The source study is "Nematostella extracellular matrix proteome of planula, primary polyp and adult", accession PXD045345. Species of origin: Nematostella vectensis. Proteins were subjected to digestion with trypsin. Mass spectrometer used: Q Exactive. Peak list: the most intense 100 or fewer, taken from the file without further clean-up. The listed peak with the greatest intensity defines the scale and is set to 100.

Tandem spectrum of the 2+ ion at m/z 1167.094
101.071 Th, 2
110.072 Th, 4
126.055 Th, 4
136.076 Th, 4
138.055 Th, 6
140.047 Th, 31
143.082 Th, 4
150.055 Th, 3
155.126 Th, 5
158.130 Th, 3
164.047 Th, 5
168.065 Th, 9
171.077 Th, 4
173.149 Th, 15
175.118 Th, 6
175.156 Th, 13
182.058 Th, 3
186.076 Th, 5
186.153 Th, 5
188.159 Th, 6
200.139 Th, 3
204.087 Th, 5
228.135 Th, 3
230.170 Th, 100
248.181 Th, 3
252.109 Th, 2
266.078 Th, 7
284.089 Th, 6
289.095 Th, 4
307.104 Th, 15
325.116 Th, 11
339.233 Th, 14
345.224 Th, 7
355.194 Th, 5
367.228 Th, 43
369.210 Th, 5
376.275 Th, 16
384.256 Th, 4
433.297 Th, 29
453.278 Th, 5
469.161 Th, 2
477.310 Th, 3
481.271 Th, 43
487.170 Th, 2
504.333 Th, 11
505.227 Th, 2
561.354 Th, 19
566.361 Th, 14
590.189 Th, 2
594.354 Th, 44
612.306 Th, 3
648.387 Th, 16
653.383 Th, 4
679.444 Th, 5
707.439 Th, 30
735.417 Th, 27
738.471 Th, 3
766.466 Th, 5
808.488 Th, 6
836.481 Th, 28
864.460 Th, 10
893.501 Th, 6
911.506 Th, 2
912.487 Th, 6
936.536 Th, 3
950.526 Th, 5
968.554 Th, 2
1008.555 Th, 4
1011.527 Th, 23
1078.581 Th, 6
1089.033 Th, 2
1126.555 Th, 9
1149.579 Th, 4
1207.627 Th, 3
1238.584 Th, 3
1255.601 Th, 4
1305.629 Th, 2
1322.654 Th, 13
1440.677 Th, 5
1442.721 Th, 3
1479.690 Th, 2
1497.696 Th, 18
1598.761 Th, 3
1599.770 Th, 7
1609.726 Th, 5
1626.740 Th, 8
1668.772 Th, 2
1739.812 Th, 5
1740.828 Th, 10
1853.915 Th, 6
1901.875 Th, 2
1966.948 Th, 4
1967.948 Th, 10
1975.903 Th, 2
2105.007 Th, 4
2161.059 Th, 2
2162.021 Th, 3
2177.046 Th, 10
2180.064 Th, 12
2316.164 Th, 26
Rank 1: [TMT6plex]-HNLLEGGQEDFESSGAGK[TMT6plex]
ID confidence: secure, 99%
Theoretical neutral mass: 2332.1701 Da; Explained intensity: 64%; Bonds covered: 17 of 17; Protein match: Keratin, type I cytoskeletal 9 (KRT9, P35527); Location: 455-472; Species: Homo sapiens; Order taken from the database: none
Annotation: 230.170 [tag ion], 594.354 [b3], 367.228 [b1], 481.271 [b2], 707.439 [b4], 433.297 [y2], 836.481 [b5], 735.417 [y6], 1011.527 [y8], 561.354 [y4], 1497.696 [y13], 648.387 [y5], 376.275 [y1], 339.233 [a1], 566.361 [a3], 1322.654 [b10], 504.333 [y3], 864.460 [y7], 1740.828 [y15 iso1], 1126.555 [y9], 1626.740 [y14], 893.501 [b6], 1078.581 [b8], 808.488 [a5], 679.444 [a4], 1440.677 [y12], 453.278 [a2], 1609.726 [y14-17], 1739.812 [y15], 950.526 [b7], 110.072 [Imm-H], 1255.601 [y10], 1966.948 [y17], 1207.627 [b9], 1598.761 [b12], 228.135 [int NL], 200.139 [int NL-28], 1479.690 [y13-18], 1305.629 [b10-17], 1668.772 [b13-17], 101.071 [Imm-Q]